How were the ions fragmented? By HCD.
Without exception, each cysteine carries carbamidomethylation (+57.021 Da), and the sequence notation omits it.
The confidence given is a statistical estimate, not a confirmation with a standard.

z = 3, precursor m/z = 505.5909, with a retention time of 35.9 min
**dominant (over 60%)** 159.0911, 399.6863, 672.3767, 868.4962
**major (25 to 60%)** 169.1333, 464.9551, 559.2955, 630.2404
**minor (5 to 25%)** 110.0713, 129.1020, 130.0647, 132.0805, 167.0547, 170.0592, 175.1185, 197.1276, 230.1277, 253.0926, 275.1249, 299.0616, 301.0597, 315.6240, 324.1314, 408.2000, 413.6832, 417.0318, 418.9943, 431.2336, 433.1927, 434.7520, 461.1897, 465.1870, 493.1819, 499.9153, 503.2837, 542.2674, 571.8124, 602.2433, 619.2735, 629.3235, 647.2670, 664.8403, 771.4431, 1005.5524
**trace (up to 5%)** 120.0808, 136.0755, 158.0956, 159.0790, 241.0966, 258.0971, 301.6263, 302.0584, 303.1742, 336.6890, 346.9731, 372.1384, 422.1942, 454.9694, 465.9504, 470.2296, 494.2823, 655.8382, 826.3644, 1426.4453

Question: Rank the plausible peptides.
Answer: WADHHPVLQQQR (0.99)

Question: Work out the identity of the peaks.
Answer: 110.0713 imm H | 159.0911 imm W | 169.1333 int(PV-CO) | 175.1185 y1 | 197.1276 int(PV) | 230.1277 a2 | 253.0926 int(DH) | 275.1249 int(HH) | 303.1742 y2 | 324.1314 b5++ | 336.6890 y5++ | 422.1942 b7++ | 431.2336 y3 | 434.7520 y7++ | 461.1897 int(ADHH) | 499.9153 precursor-NH3+++ | 503.2837 y8++ | 542.2674 y4-NH3 | 559.2955 y4 | 571.8124 y9++ | 619.2735 a5 | 629.3235 y10++ | 647.2670 b5 | 655.8382 y11-H2O++ | 664.8403 y11++ | 672.3767 y5 | 771.4431 y6 | 868.4962 y7 | 1005.5524 y8